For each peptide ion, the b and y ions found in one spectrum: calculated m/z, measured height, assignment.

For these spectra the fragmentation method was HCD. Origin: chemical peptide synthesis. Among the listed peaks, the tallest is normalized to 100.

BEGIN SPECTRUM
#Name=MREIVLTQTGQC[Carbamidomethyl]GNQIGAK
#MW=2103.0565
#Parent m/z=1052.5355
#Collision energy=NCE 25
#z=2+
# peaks
1829.900; 69 [b16]
1716.816; 21 [b15]
1588.757; 18 [b14]
1574.796; 26 [y15]
1475.727; 42 [y14]
1417.693; 15 [b12]
1362.643; 46 [y13]
1261.595; 23 [y12]
1257.662; 43 [b11]
1133.537; 42 [y11]
1129.603; 23 [b10]
1072.582; 39 [b9]
1032.489; 38 [y10]
971.534; 56 [b8]
943.964; 19 [b17²⁺]
915.453; 39 [b16²⁺]
858.911; 81 [b15²⁺]
847.409; 29 [y8]
843.476; 50 [b7]
742.428; 90 [b6]
687.378; 20 [y7]
630.357; 27 [y6]
629.344; 49 [b5]
629.335; 49 [b11²⁺]
530.276; 18 [b4]
516.314; 15 [y5]
388.255; 48 [y4]
275.171; 100 [y3]
147.113; 28 [y1]
END SPECTRUM

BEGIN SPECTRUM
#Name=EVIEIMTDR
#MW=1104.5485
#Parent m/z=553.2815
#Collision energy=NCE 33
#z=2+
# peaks
877.445; 77 [y7]
764.361; 100 [y6]
635.318; 87 [y5]
522.234; 64 [y4]
471.245; 7 [b4]
391.194; 20 [y3]
342.202; 6 [b3]
290.146; 6 [y2]
229.118; 35 [b2]
175.119; 66 [y1]
END SPECTRUM

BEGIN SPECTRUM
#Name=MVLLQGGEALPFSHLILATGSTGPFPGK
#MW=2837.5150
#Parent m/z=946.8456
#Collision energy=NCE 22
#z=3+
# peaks
1304.710; 15 [y26²⁺]
1269.675; 12 [b25²⁺]
1256.671; 2 [b12]
1248.168; 29 [y25²⁺]
1245.684; 7 [y13]
1191.626; 70 [y24²⁺]
1147.614; 2 [b23²⁺]
1132.600; 22 [y12]
1127.597; 100 [y23²⁺]
1119.104; 7 [b22²⁺]
1099.086; 26 [y22²⁺]
1070.575; 10 [y21²⁺]
1068.580; 3 [b21²⁺]
1019.516; 23 [y11]
1012.550; 22 [b10]
1006.054; 22 [y20²⁺]
996.553; 14 [b19²⁺]
970.536; 20 [y19²⁺]
948.479; 23 [y10]
946.029; 14 [b18²⁺]
913.994; 63 [y18²⁺]
910.511; 17 [b17²⁺]
899.466; 13 [b9]
865.467; 2 [y17²⁺]
853.969; 25 [b16²⁺]
847.431; 28 [y9]
828.428; 11 [b8]
797.427; 12 [b15²⁺]
791.933; 2 [y16²⁺]
790.409; 7 [y8]
748.417; 2 [y15²⁺]
740.884; 4 [b14²⁺]
703.377; 5 [y7]
699.386; 5 [b7]
642.364; 10 [b6]
602.330; 13 [y6]
585.343; 43 [b5]
566.803; 2 [y12²⁺]
545.308; 5 [y5]
474.743; 1 [y10²⁺]
457.284; 46 [b4]
344.200; 75 [b3]
301.187; 44 [y3]
231.116; 41 [b2]
204.134; 1 [y2]
147.113; 2 [y1]
END SPECTRUM

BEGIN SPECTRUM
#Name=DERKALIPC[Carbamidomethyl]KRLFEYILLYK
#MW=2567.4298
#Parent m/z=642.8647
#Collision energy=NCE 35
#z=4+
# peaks
1073.596; 9 [b17²⁺]
1017.054; 8 [b16²⁺]
960.512; 9 [b15²⁺]
941.534; 2 [y7]
928.529; 4 [y14²⁺]
878.980; 4 [b14²⁺]
871.987; 100 [y13²⁺]
826.478; 22 [b7]
823.460; 10 [y12²⁺]
812.492; 3 [y6]
753.761; 2 [b18³⁺]
716.066; 6 [b17³⁺]
713.394; 45 [b6]
678.372; 13 [b16³⁺]
649.428; 4 [y5]
640.677; 9 [b15³⁺]
619.355; 3 [y14³⁺]
600.310; 18 [b5]
586.322; 5 [b14³⁺]
581.660; 58 [y13³⁺]
549.309; 2 [y12³⁺]
544.805; 2 [y8²⁺]
542.284; 4 [b9²⁺]
536.344; 15 [y4]
529.273; 8 [b4]
471.271; 2 [y7²⁺]
462.269; 2 [b8²⁺]
423.260; 19 [y3]
413.743; 35 [b7²⁺]
401.178; 3 [b3]
357.201; 32 [b6²⁺]
310.176; 53 [y2]
300.659; 5 [b5²⁺]
245.077; 8 [b2]
201.093; 2 [b3²⁺]
147.113; 63 [y1]
END SPECTRUM

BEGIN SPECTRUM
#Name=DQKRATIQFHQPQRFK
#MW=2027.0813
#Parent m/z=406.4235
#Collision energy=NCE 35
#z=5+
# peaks
1088.585; 3 [b9]
941.516; 5 [b8]
940.511; 6 [y7]
813.458; 5 [b7]
803.452; 21 [y6]
700.374; 6 [b6]
675.394; 100 [y5]
664.865; 4 [y10²⁺]
613.325; 12 [b10²⁺]
608.323; 14 [y9²⁺]
599.326; 24 [b5]
595.673; 4 [y14³⁺]
578.341; 25 [y4]
552.974; 6 [y13³⁺]
544.796; 17 [b9²⁺]
544.293; 35 [y8²⁺]
528.289; 5 [b4]
484.257; 7 [b12³⁺]
477.261; 5 [y11³⁺]
471.262; 33 [b8²⁺]
470.759; 47 [y7²⁺]
451.906; 4 [b11³⁺]
450.282; 17 [y3]
443.579; 5 [y10³⁺]
409.219; 8 [b10³⁺]
407.233; 24 [b7²⁺]
402.230; 10 [y6²⁺]
363.533; 4 [b9³⁺]
363.198; 9 [y8³⁺]
350.690; 14 [b6²⁺]
338.200; 99 [y5²⁺]
314.510; 14 [b8³⁺]
314.175; 25 [y7³⁺]
300.167; 2 [b5²⁺]
294.181; 12 [y2]
264.648; 7 [b4²⁺]
244.093; 19 [b2]
225.803; 4 [y5³⁺]
147.113; 74 [y1]
END SPECTRUM

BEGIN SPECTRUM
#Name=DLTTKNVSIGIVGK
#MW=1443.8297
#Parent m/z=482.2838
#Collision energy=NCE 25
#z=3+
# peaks
1029.557; 1 [b10]
1014.631; 1 [y10]
886.536; 3 [y9]
859.452; 8 [b8]
772.420; 6 [b7]
673.352; 2 [b6]
608.867; 100 [y12²⁺]
586.392; 24 [y6]
559.309; 2 [b5]
558.343; 14 [y11²⁺]
515.282; 1 [b10²⁺]
507.819; 6 [y10²⁺]
473.308; 49 [y5]
430.230; 6 [b8²⁺]
416.287; 4 [y4]
337.216; 2 [y7²⁺]
337.179; 1 [b6²⁺]
330.166; 3 [b3]
303.203; 8 [y3]
293.700; 6 [y6²⁺]
237.158; 1 [y5²⁺]
229.118; 20 [b2]
208.647; 1 [y4²⁺]
204.134; 6 [y2]
147.113; 2 [y1]
END SPECTRUM

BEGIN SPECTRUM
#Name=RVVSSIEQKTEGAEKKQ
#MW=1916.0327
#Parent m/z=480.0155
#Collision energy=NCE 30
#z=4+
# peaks
1018.553; 3 [y9]
899.495; 4 [b8]
890.458; 8 [y8]
821.942; 1 [b15²⁺]
789.410; 4 [y7]
781.905; 3 [y14²⁺]
771.436; 10 [b7]
757.894; 1 [b14²⁺]
738.389; 4 [y13²⁺]
694.873; 10 [y12²⁺]
660.367; 10 [y6]
657.854; 3 [b12²⁺]
642.393; 28 [b6]
638.331; 54 [y11²⁺]
603.346; 3 [y5]
590.995; 4 [b16³⁺]
573.809; 17 [y10²⁺]
554.628; 1 [y15³⁺]
532.309; 9 [y4]
529.309; 100 [b5]
521.606; 1 [y14³⁺]
514.298; 5 [b9²⁺]
509.780; 16 [y9²⁺]
492.595; 1 [y13³⁺]
463.584; 5 [y12³⁺]
445.733; 5 [y8²⁺]
442.277; 14 [b4]
425.889; 3 [y11³⁺]
403.266; 8 [y3]
395.209; 1 [y7²⁺]
382.875; 2 [y10³⁺]
355.245; 15 [b3]
340.189; 1 [y9³⁺]
330.687; 10 [y6²⁺]
321.700; 1 [b6²⁺]
302.177; 3 [y5²⁺]
275.171; 9 [y2]
266.658; 1 [y4²⁺]
256.177; 7 [b2]
221.642; 1 [b4²⁺]
202.137; 2 [y3²⁺]
147.076; 11 [y1]
138.089; 1 [y2²⁺]
END SPECTRUM

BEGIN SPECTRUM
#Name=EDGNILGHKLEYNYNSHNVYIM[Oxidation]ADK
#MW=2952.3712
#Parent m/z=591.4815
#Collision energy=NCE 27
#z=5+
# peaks
969.471; 9 [y8]
855.428; 8 [y7]
825.396; 6 [b21³⁺]
809.058; 13 [y20³⁺]
792.859; 6 [y13²⁺]
771.364; 28 [y19³⁺]
756.360; 25 [y6]
752.357; 11 [y18³⁺]
735.838; 23 [y12²⁺]
733.347; 29 [b19³⁺]
685.341; 8 [b12²⁺]
654.306; 49 [y11²⁺]
597.285; 26 [y10²⁺]
593.296; 49 [y5]
553.769; 11 [y9²⁺]
529.225; 9 [b5]
480.212; 100 [y4]
416.141; 4 [b4]
378.683; 3 [y6²⁺]
333.177; 46 [y3]
297.152; 15 [y5²⁺]
262.140; 13 [y2]
245.077; 4 [b2]
240.610; 4 [y4²⁺]
147.113; 20 [y1]
END SPECTRUM